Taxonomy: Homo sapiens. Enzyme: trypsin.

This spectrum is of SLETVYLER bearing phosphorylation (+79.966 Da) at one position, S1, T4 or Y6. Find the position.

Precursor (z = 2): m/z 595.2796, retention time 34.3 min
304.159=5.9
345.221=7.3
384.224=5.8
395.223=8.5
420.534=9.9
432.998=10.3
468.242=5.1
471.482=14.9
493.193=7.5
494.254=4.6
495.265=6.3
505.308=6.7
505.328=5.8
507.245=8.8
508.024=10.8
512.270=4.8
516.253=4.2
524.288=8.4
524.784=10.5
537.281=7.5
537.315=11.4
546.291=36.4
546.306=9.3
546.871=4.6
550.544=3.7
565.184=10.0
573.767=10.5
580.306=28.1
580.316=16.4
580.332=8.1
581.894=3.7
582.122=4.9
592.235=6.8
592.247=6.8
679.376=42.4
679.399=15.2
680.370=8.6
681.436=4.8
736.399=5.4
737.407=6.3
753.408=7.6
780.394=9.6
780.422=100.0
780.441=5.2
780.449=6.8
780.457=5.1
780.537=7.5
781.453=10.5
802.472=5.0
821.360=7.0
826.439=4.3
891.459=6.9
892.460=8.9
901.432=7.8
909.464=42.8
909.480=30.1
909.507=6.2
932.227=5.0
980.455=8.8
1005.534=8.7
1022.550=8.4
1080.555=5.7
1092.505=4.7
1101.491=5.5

The modification is located at S1, i.e. S(ph)LETVYLER. Modification at S1 explains y6 at 780.422, y7 at 909.464 and y8 at 1022.550; modification at T4 does not. There is a fit between y5 at 679.376, y6 at 780.422 and y7 at 909.464 and S1, and none between y5 at 679.376, y6 at 780.422 and y7 at 909.464 and Y6.

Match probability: 99%
Annotation:
m/z 304.159: y2
m/z 512.270: b5-H3PO4
m/z 546.291: precursor-H3PO4^2
m/z 580.306: y4
m/z 592.235: b5-H2O
m/z 679.376: y5
m/z 780.422: y6
m/z 891.459: y7-H2O
m/z 909.464: y7
m/z 1022.550: y8